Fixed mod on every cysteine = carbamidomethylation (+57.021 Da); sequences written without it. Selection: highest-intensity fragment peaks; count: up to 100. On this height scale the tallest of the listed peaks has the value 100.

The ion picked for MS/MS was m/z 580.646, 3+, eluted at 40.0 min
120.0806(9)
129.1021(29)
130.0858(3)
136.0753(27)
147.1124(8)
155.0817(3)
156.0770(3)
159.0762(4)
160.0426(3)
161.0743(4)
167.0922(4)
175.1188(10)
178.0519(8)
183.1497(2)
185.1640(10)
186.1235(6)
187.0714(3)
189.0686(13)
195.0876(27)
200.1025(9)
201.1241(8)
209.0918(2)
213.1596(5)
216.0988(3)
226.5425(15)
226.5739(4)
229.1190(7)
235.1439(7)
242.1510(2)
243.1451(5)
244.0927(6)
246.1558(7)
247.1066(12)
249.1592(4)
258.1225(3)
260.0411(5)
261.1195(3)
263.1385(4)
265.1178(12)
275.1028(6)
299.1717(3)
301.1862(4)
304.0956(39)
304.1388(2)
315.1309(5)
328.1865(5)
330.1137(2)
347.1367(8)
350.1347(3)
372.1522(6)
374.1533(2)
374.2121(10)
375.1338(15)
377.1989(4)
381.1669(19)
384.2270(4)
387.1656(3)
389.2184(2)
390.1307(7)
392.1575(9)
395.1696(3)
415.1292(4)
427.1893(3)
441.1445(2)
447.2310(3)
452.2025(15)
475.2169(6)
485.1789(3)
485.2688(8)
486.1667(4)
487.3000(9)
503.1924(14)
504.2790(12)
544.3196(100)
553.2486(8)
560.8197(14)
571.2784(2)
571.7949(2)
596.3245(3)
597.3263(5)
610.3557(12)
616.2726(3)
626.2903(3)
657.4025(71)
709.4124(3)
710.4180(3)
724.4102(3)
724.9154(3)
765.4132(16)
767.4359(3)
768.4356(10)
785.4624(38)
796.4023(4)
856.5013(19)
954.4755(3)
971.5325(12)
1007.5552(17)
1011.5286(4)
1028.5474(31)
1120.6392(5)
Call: EYDIVIGGKPYKTEK (99%)
Modifications: none
Molecular formula: C80H126N18O25
Theoretical neutral mass: 1738.9142 Da
Matched intensity: 19%
Bonds covered: 7 of 14
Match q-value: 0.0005
Protein's organism: Fervidobacterium pennivorans
Precursor neutral mass: 1738.916 Da
Residues whose order the peaks leave open: E1-Y2, D3-I4, G7-K9, P10-K12, T13-E14
Fragment ions:
| m/z | ion |
|---|---|
| 129.1021 | y1-18 |
| 130.0858 | y1-17 |
| 136.0753 | immonium Y |
| 147.1124 | y1 |
| 265.1178 | a2 |
| 275.1028 | b2-18 |
| 377.1989 | y3 |
| 390.1307 | b3-18 |
| 504.2790 | y9^2 |
| 560.8197 | y10^2 |
| 610.3557 | y11^2 |
| 724.4102 | y13^2 |
| 724.9154 | y13^2 isotope |
| 765.4132 | y6 |
| 1007.5552 | y9 |
| 1120.6392 | y10 |

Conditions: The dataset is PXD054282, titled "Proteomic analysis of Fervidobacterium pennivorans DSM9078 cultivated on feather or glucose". Taxon: Fervidobacterium pennivorans DSM 9078. Conditions of this sample: strain: DSM 9078; genome: CP003260. Proteolysis was carried out with trypsin. Analysis was carried out on Orbitrap Exploris 480.